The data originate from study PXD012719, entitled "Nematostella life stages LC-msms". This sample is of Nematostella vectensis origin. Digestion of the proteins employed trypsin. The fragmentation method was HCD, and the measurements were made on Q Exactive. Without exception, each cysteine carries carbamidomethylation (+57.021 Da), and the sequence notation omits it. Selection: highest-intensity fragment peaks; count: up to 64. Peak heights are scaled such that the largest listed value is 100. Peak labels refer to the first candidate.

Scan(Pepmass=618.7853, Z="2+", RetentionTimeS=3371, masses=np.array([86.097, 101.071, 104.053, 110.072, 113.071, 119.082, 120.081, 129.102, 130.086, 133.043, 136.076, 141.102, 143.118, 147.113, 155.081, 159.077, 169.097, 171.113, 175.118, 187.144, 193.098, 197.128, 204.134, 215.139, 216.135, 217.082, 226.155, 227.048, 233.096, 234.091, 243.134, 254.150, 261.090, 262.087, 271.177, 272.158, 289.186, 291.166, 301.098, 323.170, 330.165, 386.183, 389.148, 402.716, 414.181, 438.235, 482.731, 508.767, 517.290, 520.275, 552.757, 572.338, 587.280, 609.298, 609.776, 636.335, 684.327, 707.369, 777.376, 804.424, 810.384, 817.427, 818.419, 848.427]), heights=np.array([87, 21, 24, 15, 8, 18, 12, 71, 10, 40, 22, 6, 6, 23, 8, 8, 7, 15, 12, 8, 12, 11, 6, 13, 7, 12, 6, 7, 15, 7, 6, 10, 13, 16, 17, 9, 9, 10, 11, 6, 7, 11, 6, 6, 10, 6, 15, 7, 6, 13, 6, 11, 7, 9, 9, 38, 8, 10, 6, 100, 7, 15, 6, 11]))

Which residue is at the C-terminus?
Lysine, written K.

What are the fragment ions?
86.097 is Imm-L/I | 101.071 is Imm-Q | 104.053 is Imm-M | 129.102 is y1-H2O | 130.086 is y1-NH3 | 147.113 is y1 | 233.096 is a2 | 261.090 is b2 | 389.148 is b3 | 517.290 is y4 | 609.776 is p-H2O²⁺ | 777.376 is y6 | 848.427 is y7

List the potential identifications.
MEQAMEELQK, 99%